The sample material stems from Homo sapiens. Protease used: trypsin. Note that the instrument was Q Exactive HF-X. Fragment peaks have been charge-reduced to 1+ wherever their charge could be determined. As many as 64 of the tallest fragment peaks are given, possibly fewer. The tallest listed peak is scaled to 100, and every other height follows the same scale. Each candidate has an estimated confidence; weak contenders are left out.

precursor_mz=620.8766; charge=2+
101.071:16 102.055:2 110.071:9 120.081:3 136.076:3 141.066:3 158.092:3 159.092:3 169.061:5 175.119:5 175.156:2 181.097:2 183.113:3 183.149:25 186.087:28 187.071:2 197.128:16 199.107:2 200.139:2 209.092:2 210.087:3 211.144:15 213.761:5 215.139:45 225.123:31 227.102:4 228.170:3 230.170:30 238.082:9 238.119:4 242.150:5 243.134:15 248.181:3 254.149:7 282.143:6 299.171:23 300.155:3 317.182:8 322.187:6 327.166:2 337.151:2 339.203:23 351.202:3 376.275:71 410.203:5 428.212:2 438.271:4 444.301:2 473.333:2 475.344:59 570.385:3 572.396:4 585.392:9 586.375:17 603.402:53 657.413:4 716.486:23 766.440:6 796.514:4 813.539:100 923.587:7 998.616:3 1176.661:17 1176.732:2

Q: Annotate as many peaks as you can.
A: 376.275 y1 +K[+229.1629]; 475.344 y2 +V; 603.402 y3 +Q; 716.486 y4 +L; 813.539 y5 +P; 998.616 y7 +GQ; 243.134 b2 +EL; 300.155 b3 +G; 428.212 b4 +Q; 585.392 y3-H2O; 586.375 y3-NH3; 796.514 y5-NH3; 225.123 b2-H2O; 282.143 b3-H2O; 410.203 b4-H2O; 102.055 a1; 215.139 a2; 158.092 int GQ-CO; 183.149 int PL-CO; 186.087 int GQ; 211.144 int PL; 242.150 int LQ; 299.171 int LGQ; 339.203 int QPL; 438.271 int PLQV; 101.071 imm. Q; 230.170 whole tag

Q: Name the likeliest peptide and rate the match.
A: ELGQPLQVK[+229.1629] [99%]

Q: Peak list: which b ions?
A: b2, b3 and b4.

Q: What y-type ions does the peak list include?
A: y1, y2, y3, y4, y5 and y7.